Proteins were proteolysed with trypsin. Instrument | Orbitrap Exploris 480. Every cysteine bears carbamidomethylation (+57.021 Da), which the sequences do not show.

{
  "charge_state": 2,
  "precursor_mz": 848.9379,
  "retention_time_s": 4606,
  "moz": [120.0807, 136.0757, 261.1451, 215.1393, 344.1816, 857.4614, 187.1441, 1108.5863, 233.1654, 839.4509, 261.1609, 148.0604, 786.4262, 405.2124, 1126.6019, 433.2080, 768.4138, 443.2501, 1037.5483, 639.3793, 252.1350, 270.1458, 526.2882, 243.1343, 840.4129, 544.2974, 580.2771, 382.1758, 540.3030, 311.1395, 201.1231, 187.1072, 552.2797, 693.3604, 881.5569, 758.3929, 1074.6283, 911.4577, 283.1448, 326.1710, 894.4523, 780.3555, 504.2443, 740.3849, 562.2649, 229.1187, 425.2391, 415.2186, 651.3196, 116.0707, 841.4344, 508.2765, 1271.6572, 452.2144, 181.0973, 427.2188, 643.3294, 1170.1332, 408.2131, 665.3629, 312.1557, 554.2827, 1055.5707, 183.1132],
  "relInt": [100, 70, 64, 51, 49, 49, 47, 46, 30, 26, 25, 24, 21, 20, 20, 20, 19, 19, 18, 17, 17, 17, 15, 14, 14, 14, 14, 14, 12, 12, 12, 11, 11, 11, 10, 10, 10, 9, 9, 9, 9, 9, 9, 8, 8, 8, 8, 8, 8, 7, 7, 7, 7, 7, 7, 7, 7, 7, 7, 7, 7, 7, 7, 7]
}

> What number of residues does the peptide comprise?
15 residues long.

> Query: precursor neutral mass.
That works out to 1695.861 Da: (m/z − 1.00728) × 2.

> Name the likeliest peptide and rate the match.
TLEVTLEAPTAYFLE
Probability: 99%

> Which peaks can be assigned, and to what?
| m/z | ion |
|---|---|
| 120.08 | F immonium |
| 136.08 | Y immonium |
| 261.15 | y2 |
| 215.14 | b2 |
| 344.18 | b3 |
| 857.46 | b8 |
| 187.14 | a2 |
| 1108.59 | b11-H2O |
| 233.17 | internal FL-CO |
| 839.45 | b8-H2O |
| 261.16 | internal FL |
| 148.06 | y1 |
| 786.43 | b7 |
| 1126.60 | b11 |
| 433.21 | internal PTAY |
| 768.41 | b7-H2O |
| 443.25 | b4 |
| 1037.55 | b10-H2O |
| 252.14 | internal APT-H2O |
| 270.15 | internal APT |
| 526.29 | b5-H2O |
| 243.13 | y2-H2O |
| 840.41 | y7 |
| 544.30 | b5 |
| 580.28 | internal PTAYF |
| 382.18 | internal AYF |
| 311.14 | internal YF |
| 201.12 | internal VT |
| 693.36 | internal PTAYFL |
| 911.46 | y8 |
| 283.14 | internal YF-CO |
| 326.17 | b3-H2O |
| 229.12 | internal EV |
| 425.24 | b4-H2O |
| 415.22 | internal TLEA |
| 1271.66 | b12-H2O |
| 408.21 | y3 |
| 1055.57 | b10 |
| 183.11 | internal VT-H2O |

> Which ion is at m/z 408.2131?
At m/z 408.2131 the ion is y3, which denotes the last 3 residues (FLE), charge 1+.

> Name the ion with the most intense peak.
For m/z 120.0807, the assignment is F immonium: the immonium ion of phenylalanine.

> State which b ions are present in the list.
b2, b3, b4, b5, b7, b8, b10 and b11.

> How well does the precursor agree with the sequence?
A theoretical m/z of 848.9376 puts the error at +0.3 ppm.